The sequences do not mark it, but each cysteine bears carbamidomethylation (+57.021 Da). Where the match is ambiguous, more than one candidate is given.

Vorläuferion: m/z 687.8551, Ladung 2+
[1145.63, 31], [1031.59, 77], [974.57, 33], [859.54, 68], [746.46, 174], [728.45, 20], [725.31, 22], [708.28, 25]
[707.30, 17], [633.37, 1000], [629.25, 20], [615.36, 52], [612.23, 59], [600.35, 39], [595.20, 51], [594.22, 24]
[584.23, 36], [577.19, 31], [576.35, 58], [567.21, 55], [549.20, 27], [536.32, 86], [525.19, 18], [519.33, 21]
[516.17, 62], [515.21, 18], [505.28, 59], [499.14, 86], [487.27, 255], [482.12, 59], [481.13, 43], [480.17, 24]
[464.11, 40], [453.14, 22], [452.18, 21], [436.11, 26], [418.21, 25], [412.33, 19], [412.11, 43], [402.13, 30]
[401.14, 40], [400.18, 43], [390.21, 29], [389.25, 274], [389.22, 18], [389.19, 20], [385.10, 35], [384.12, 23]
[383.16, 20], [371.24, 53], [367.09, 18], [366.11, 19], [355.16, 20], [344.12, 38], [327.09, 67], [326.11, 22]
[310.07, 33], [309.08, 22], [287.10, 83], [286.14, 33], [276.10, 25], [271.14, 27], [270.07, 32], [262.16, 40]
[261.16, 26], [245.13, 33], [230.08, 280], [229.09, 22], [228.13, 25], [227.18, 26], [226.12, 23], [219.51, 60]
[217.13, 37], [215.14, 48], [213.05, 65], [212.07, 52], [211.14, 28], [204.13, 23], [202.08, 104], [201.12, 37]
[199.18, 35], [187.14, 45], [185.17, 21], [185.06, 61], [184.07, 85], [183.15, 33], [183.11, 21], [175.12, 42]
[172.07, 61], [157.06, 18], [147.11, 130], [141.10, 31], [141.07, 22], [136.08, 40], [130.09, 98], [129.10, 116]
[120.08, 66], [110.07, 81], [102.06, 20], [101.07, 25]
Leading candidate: NDNGDLLPFK[GG]K
Certainty: 99%
Elemental formula: C60H95N17O20; Precursor error: +1.2 ppm; Intensity explained: 68%; Bonds covered: 9 of 10; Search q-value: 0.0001; Protein: 1-acyl-sn-glycerol-3-phosphate acyltransferase beta (AGPAT2, O15120); Protein positions: 176-186; Species: Homo sapiens; Neutral mass: 1373.696 Da
Interpreted peaks:
147.11,y1+ +K
389.25,y2+ +K[GG]
536.32,y3+ +F
633.37,y4+ +P
746.46,y5+ +L
859.54,y6+ +L
974.57,y7+ +D
1031.59,y8+ +G
1145.63,y9+ +N
230.08,b2+ +ND
344.12,b3+ +N
401.14,b4+ +G
516.17,b5+ +D
629.25,b6+ +L
129.10,y1-H2O+
130.09,y1-NH3+
371.24,y2-H2O+
615.36,y4-H2O+
212.07,b2-H2O+
213.05,b2-NH3+
326.11,b3-H2O+
327.09,b3-NH3+
384.12,b4-NH3+
499.14,b5-NH3+
612.23,b6-NH3+
725.31,b7-NH3+
202.08,a2+
172.07,int(NG)
183.15,int(LP-CO)
199.18,int(LL-CO)
211.14,int(LP)
217.13,int(PF-CO)
227.18,int(LL)
245.13,int(PF)
286.14,int(GDL)
287.10,int(DNG)
390.21,int(FK[GG])
400.18,int(NGDL)
402.13,int(DNGD)
487.27,int(PFK[GG])
600.35,int(LPFK[GG])
120.08,F immonium

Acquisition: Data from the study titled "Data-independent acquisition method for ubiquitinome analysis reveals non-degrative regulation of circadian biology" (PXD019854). Origin (species): Homo sapiens. Digestion was done with trypsin. The measurements used Q Exactive as the mass spectrometer and HCD for fragmentation.